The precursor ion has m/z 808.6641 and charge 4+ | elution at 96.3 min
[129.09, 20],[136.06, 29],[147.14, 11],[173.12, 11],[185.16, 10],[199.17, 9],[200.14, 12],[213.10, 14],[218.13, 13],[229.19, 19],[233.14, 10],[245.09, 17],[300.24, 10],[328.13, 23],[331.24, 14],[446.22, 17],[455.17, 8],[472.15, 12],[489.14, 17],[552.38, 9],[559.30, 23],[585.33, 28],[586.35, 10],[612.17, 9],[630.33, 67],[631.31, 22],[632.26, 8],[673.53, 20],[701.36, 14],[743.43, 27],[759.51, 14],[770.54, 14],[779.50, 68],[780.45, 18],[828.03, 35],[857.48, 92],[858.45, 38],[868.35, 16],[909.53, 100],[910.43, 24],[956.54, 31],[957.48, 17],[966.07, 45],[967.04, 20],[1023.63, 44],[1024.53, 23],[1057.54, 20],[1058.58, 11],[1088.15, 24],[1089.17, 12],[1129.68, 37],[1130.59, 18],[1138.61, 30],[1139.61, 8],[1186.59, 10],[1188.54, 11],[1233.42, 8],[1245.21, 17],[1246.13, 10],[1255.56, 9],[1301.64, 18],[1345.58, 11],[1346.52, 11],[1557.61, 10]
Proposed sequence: KLDDLPKDYQEPDPYLDETVNIALDLAK
Est. probability: 99%
Alternative assignments: none
Mass error: +1.2 ppm
Share of listed intensity explained: 76%
Backbone bonds with an ion: 18 of 27
Observed mass: 3230.627 Da
Order not fixed by the main ion series: K1-D4, P6-E11, P12-D13
Fragment annotation:
[129.09, 20] <y1-H2O>,[136.06, 29] <Imm-Y>,[147.14, 11] <y1>,[173.12, 11] <?>,[185.16, 10] <?>,[199.17, 9] <?>,[200.14, 12] <y2-H2O>,[213.10, 14] <?>,[218.13, 13] <y2>,[229.19, 19] <?>,[233.14, 10] <?>,[245.09, 17] <?>,[300.24, 10] <?>,[328.13, 23] <?>,[331.24, 14] <y3>,[446.22, 17] <y4>,[455.17, 8] <b4-NH3>,[472.15, 12] <b4>,[489.14, 17] <?>,[552.38, 9] <b14+++>,[559.30, 23] <y5>,[585.33, 28] <b5>,[586.35, 10] <b5 iso1>,[612.17, 9] <?>,[630.33, 67] <y6>,[631.31, 22] <y6 iso1>,[632.26, 8] <?>,[673.53, 20] <b11++>,[701.36, 14] <?>,[743.43, 27] <y7>,[759.51, 14] <b19+++>,[770.54, 14] <?>,[779.50, 68] <b13++>,[780.45, 18] <?>,[828.03, 35] <b14++>,[857.48, 92] <y8>,[858.45, 38] <y8 iso1>,[868.35, 16] <b22+++>,[909.53, 100] <b15++>,[910.43, 24] <?>,[956.54, 31] <y9>,[957.48, 17] <y9 iso1>,[966.07, 45] <b16++>,[967.04, 20] <?>,[1023.63, 44] <b17++>,[1024.53, 23] <?>,[1057.54, 20] <y10>,[1058.58, 11] <y10 iso1>,[1088.15, 24] <b18++>,[1089.17, 12] <?>,[1129.68, 37] <b19-H2O++>,[1130.59, 18] <?>,[1138.61, 30] <b19++>,[1139.61, 8] <?>,[1186.59, 10] <y11>,[1188.54, 11] <a10 or b20++>,[1233.42, 8] <?>,[1245.21, 17] <b21++>,[1246.13, 10] <?>,[1255.56, 9] <?>,[1301.64, 18] <y12>,[1345.58, 11] <b11>,[1346.52, 11] <b11 iso1>,[1557.61, 10] <b13>

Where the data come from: The digesting enzyme was trypsin. Precursors were fragmented using HCD; instrument: Orbitrap Fusion. Low-resolution MS/MS; allow 0.5 m/z on fragment masses.